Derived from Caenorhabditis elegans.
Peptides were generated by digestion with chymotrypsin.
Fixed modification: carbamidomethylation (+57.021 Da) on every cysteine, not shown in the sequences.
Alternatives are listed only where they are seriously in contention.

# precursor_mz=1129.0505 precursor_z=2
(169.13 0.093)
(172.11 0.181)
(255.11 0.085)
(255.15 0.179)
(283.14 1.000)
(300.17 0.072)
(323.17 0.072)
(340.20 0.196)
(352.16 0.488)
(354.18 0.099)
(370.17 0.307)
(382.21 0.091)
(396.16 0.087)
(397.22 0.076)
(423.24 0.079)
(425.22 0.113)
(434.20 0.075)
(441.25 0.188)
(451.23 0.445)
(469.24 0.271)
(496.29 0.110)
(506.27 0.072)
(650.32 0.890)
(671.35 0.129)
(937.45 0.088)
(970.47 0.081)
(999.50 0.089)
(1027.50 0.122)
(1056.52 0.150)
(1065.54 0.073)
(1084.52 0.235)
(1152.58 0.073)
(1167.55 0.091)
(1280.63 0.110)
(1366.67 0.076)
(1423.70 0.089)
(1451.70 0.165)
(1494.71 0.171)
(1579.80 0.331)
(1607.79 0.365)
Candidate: GVGGGPVGGGGGGAKSGGGGGGIPGQSVY (60%)
Matched peaks:
283.14  internal PGQ
370.17  internal PGQS
397.22  a6
425.22  b6
469.24  internal PGQSV
506.27  b7-H2O
650.32  y6
937.45  b14
1065.54  b15
1152.58  b16
1494.71  b22
1579.80  a23
1607.79  b23